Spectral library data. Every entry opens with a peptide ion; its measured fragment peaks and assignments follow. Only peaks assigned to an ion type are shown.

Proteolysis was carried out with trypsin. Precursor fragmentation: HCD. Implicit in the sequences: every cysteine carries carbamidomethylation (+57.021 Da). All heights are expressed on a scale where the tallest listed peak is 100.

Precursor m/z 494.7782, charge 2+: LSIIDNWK
[129.103, 41] "y1-H2O"
[130.087, 23] "y1-NH3"
[147.113, 34] "y1"
[159.092, 19] "imm. W"
[173.129, 89] "a2"
[183.114, 14] "b2-H2O"
[201.123, 54] "b2"
[229.118, 8] "internal ID"
[296.197, 19] "b3-H2O"
[333.192, 30] "y2"
[343.162, 20] "internal IDN"
[430.210, 13] "y3-NH3"
[447.236, 30] "y3"
[562.265, 58] "y4"
[675.346, 100] "y5"
[788.429, 49] "y6"
[875.463, 68] "y7"
Estimated probability: 0.99

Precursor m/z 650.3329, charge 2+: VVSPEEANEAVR
[157.098, 21] "internal SP-CO"
[171.150, 75] "a2"
[175.120, 16] "y1"
[185.093, 22] "internal SP"
[187.108, 12] "internal VS"
[199.109, 15] "internal PE-CO"
[199.144, 62] "b2"
[227.104, 21] "internal PE"
[286.178, 17] "b3"
[345.223, 9] "y3"
[356.145, 11] "internal PEE"
[443.180, 9] "internal SPEE"
[474.266, 7] "y4"
[498.742, 11] "y9-H2O^2+"
[507.748, 93] "y9^2+"
[542.259, 11] "y10-H2O^2+"
[551.264, 30] "y10^2+"
[588.314, 14] "y5"
[659.351, 43] "y6"
[788.392, 54] "y7"
[899.435, 7] "y8-H2O"
[917.435, 55] "y8"
[1014.488, 86] "y9"
[1101.522, 100] "y10"
Estimated probability: 0.99

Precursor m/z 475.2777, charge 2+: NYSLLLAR
[136.076, 79] "imm. Y"
[175.119, 21] "y1"
[229.129, 9] "y2-NH3"
[246.156, 8] "y2"
[250.120, 68] "a2"
[261.089, 12] "b2-NH3"
[278.113, 14] "b2"
[342.218, 7] "y3-NH3"
[347.136, 11] "b3-H2O"
[359.241, 19] "y3"
[472.328, 30] "y4"
[585.413, 34] "y5"
[672.442, 100] "y6"
[835.494, 12] "y7"
Estimated probability: 0.99

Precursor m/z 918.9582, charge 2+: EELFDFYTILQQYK
[231.098, 25] "a2"
[241.081, 27] "b2-H2O"
[259.093, 100] "b2"
[376.184, 32] "internal LFD"
[438.235, 27] "y3"
[566.293, 26] "y4"
[679.372, 53] "y5"
[792.458, 23] "y6"
[893.504, 63] "y7"
[1203.648, 45] "y9"
[1318.662, 40] "y10"
Estimated probability: 0.99